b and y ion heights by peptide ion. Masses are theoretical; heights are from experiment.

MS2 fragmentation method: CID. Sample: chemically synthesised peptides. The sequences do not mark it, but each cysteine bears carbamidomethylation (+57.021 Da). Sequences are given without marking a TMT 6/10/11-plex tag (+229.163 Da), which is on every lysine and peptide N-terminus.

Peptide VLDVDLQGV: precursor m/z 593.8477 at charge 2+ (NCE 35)
m/z 303.17 (118) (y3)
m/z 531.28 (118) (y5)
m/z 557.35 (999) (b3)
m/z 656.42 (176) (b4)
m/z 771.45 (411) (b5)
m/z 884.53 (294) (b6)
m/z 1012.59 (118) (b7)

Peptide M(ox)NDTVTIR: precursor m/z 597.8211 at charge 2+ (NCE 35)
m/z 175.12 (130) (y1)
m/z 288.20 (80) (y2)
m/z 377.21 (80) (b1)
m/z 389.25 (70) (y3)
m/z 488.32 (110) (y4)
m/z 491.25 (70) (b2)
m/z 606.28 (999) (b3)
m/z 704.39 (70) (y6)
m/z 707.32 (90) (b4)
m/z 806.39 (230) (b5)
m/z 818.44 (180) (y7)
m/z 907.44 (200) (b6)
m/z 1020.52 (340) (b7)

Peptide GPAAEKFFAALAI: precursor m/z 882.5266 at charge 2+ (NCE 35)
m/z 455.28 (10) (b3)
m/z 506.81 (30) (b6++)
m/z 526.32 (20) (b4)
m/z 580.35 (60) (b7++)
m/z 653.88 (170) (b8++)
m/z 655.36 (40) (b5)
m/z 689.40 (390) (b9++)
m/z 690.91 (10) (y11++)
m/z 724.92 (579) (b10++)
m/z 781.46 (999) (b11++)
m/z 816.98 (899) (b12++)
m/z 1012.62 (10) (b6)
m/z 1109.69 (20) (y8)
m/z 1159.69 (10) (b7)
m/z 1238.73 (10) (y9)
m/z 1306.76 (10) (b8)
m/z 1477.86 (20) (y12)

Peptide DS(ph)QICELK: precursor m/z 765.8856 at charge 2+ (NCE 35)
m/z 345.20 (809) (b1)
m/z 376.28 (999) (y1)
m/z 389.72 (50) (y4++)
m/z 446.26 (20) (y5++)
m/z 489.36 (849) (y2)
m/z 510.29 (80) (y6++)
m/z 512.20 (180) (b2)
m/z 593.79 (140) (y7++)
m/z 618.40 (380) (y3)
m/z 640.25 (180) (b3)
m/z 753.34 (430) (b4)
m/z 778.43 (769) (y4)
m/z 891.52 (410) (y5)
m/z 913.37 (190) (b5)
m/z 1019.58 (889) (y6)
m/z 1042.41 (350) (b6)
m/z 1155.50 (410) (b7)
m/z 1186.57 (470) (y7)

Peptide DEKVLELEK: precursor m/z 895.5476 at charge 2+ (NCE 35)
m/z 345.20 (30) (b1)
m/z 376.28 (160) (y1)
m/z 474.24 (30) (b2)
m/z 505.32 (60) (y2)
m/z 522.33 (10) (b5++)
m/z 586.85 (40) (b6++)
m/z 618.40 (170) (y3)
m/z 643.39 (20) (b7++)
m/z 658.93 (170) (y7++)
m/z 707.91 (60) (b8++)
m/z 723.45 (829) (y8++)
m/z 747.45 (90) (y4)
m/z 831.50 (999) (b3)
m/z 860.53 (140) (y5)
m/z 930.57 (90) (b4)
m/z 959.60 (70) (y6)
m/z 1043.65 (80) (b5)
m/z 1172.69 (180) (b6)
m/z 1285.78 (60) (b7)
m/z 1316.86 (40) (y7)
m/z 1414.82 (110) (b8)
m/z 1445.90 (40) (y8)

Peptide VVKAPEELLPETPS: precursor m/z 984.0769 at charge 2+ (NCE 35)
m/z 304.15 (10) (y3)
m/z 329.24 (20) (b1)
m/z 530.25 (180) (y5)
m/z 606.37 (90) (b7++)
m/z 643.33 (50) (y6)
m/z 662.92 (240) (b8++)
m/z 719.46 (999) (b9++)
m/z 756.41 (40) (y7)
m/z 767.98 (70) (b10++)
m/z 770.43 (10) (y12++)
m/z 785.56 (50) (b3)
m/z 819.96 (40) (y13++)
m/z 832.51 (280) (b11++)
m/z 856.60 (70) (b4)
m/z 883.03 (869) (b12++)
m/z 885.46 (50) (y8)
m/z 931.56 (180) (b13++)
m/z 953.65 (90) (b5)
m/z 1082.70 (30) (b6)
m/z 1111.55 (20) (y10)
m/z 1182.59 (20) (y11)
m/z 1211.74 (30) (b7)
m/z 1324.82 (90) (b8)
m/z 1437.91 (509) (b9)
m/z 1664.00 (10) (b11)
m/z 1765.05 (10) (b12)